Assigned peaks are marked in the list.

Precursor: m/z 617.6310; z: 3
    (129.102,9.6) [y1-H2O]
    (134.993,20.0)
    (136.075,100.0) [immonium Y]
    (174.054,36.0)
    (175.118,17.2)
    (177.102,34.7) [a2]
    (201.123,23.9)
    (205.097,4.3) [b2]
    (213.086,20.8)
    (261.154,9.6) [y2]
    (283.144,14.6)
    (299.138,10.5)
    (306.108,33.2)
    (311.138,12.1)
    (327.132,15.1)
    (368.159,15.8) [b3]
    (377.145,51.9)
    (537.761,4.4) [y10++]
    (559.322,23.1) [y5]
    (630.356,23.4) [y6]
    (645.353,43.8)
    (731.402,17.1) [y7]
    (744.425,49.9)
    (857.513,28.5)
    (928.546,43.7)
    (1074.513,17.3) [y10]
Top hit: GFYYFVPDMTAAQVNK - very likely, 90%
Formula: C87H123N19O24S; Calculated mass: 1849.8709 Da; Error: +0.1 ppm; Explained intensity: 38%; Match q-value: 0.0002; From protein: Chromosome partitioning protein (PP_0694, Q88Q04); Protein's organism: Pseudomonas putida

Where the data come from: Organism: Pseudomonas putida KT2440. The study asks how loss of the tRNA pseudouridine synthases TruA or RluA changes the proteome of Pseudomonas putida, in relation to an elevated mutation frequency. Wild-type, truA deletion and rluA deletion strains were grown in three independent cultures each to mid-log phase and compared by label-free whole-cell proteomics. Sample details: strain: PaW85 (KT2440 isogenic); material: whole cells; genotype: wild type; medium: M9 glucose + casamino acids; time: mid-log phase. Proteolysis: trypsin. Acquired on LTQ Orbitrap XL.